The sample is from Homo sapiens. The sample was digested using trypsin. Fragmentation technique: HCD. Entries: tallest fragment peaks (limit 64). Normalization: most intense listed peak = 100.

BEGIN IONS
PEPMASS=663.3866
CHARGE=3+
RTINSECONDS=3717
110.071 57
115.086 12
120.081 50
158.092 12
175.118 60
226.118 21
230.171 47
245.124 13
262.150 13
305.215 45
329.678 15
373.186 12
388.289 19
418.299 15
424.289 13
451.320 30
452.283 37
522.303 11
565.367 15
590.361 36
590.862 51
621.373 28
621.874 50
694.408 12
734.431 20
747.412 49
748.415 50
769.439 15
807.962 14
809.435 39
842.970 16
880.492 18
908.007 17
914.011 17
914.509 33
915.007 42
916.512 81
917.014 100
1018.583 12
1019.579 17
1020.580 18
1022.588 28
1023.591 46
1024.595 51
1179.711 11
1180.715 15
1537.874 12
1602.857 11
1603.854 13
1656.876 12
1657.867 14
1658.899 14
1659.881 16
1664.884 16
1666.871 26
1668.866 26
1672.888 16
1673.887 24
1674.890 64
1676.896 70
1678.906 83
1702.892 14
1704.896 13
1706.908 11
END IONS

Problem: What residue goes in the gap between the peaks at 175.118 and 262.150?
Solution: It works out to 87.032, which fits serine (S) (residue mass 87.032).

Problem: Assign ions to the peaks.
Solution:
175.118,y1 +R
262.150,y2 +S
522.303,y4 +FI
747.412,y6 +PQ
1179.711,y7 +K[TMTpro]
590.361,y7²⁺
452.283,b1 +[TMTpro]-F
565.367,b2 +L
694.408,b3 +E
809.435,b4 +D
621.373,b5²⁺ +K[TMTpro]
158.092,y1-NH3
245.124,y2-NH3
424.289,a1
373.186,internal-PQF
120.081,imm F
305.215,cleaved tag
590.862,y7²⁺ iso1
1180.715,y7 iso1

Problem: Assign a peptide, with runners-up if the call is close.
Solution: [TMTpro]-FLEDK[TMTpro]PQFISR
Confidence: 99%
Next best: none

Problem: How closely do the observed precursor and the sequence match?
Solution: We calculate m/z 663.3869, so the error is -0.4 ppm.

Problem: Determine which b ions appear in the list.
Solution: b1, b2, b3, b4 and b5.

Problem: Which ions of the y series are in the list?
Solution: y1, y2, y4, y6 and y7.